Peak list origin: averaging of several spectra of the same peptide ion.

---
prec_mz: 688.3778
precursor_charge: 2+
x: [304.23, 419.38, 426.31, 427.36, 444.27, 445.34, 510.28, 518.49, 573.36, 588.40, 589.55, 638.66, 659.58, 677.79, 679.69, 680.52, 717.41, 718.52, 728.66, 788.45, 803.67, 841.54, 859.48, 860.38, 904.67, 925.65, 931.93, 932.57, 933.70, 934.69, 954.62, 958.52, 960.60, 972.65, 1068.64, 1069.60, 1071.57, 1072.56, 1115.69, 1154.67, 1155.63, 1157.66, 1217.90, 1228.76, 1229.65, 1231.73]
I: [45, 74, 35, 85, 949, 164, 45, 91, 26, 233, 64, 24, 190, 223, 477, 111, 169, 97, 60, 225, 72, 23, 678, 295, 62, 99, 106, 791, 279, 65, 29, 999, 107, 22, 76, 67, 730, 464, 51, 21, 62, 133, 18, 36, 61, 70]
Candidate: [+304.2054]-LVAASGEPGDR
Estimated probability: 99%
Chemical formula: C51[13C]7H98N17[15N]O20 | Backbone bonds with an ion: 6 of 10
Fragment matches: 426.31 (y(4)-H2O), 444.27 (y(4)), 445.34 (y(4) iso1), 573.36 (y(5)), 588.40 (b(3)), 589.55 (b(3) iso1), 659.58 (b(4)), 679.69 (precursor-H2O²⁺), 717.41 (y(7)), 718.52 (y(7) iso1), 728.66 (b(5)-H2O), 788.45 (y(8)), 803.67 (b(6)), 841.54 (y(9)-H2O), 859.48 (y(9)), 860.38 (y(9) iso1), 904.67 (a(7)), 932.57 (b(7)), 933.70 (b(7) iso1), 958.52 (y(10)), 1068.64 (b(9)-H2O)

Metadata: The biological material was derived from Arabidopsis thaliana. Fragmentation technique: CID. MS2 resolution: low (0.5 m/z tolerance).